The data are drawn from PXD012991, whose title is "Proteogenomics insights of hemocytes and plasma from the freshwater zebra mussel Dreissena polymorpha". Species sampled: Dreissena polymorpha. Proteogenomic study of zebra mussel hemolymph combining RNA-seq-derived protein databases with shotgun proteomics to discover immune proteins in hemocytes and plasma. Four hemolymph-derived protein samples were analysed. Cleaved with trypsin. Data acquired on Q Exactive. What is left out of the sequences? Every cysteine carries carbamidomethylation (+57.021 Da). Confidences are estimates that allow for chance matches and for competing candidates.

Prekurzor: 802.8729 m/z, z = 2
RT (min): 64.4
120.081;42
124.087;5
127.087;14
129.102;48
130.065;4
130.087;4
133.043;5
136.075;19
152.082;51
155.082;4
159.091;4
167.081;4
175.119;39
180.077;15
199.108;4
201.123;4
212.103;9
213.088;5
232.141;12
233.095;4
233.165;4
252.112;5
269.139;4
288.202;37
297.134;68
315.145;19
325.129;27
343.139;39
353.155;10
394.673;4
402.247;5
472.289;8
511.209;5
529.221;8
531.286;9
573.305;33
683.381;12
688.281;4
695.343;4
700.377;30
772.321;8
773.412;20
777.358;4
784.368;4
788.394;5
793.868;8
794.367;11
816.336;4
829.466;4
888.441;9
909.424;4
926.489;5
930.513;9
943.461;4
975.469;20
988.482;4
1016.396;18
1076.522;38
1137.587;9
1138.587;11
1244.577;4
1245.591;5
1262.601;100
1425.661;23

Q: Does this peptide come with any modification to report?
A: Yes. On the peptide: acetylation on the N-terminus.

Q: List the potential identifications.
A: [+42.0106]-HYWTSDIEENIR (strong, 85%)

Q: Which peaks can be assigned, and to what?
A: 136.08 (Imm-Y), 152.08 (a1), 159.09 (Imm-W), 175.12 (y1), 180.08 (b1), 288.20 (y2), 315.15 (a2), 325.13 (b2-18), 343.14 (b2), 402.25 (y3), 511.21 (b3-18), 529.22 (b3), 531.29 (y4), 773.41 (y6), 793.87 (prec-18^2), 794.37 (prec-17^2), 888.44 (y7), 975.47 (y8), 1076.52 (y9), 1244.58 (y10-18), 1245.59 (y10-17), 1262.60 (y10), 1425.66 (y11)

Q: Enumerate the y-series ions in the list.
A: y1, y2, y3, y4, y6, y7, y8, y9, y10 and y11.

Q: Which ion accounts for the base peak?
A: The ion y10 gives the peak at m/z 1262.601; it corresponds to the last 10 residues (WTSDIEENIR), charge 1+.

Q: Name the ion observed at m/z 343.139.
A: The signal at m/z 343.139 is annotated b2: the first 2 residues (HY), charge 1+.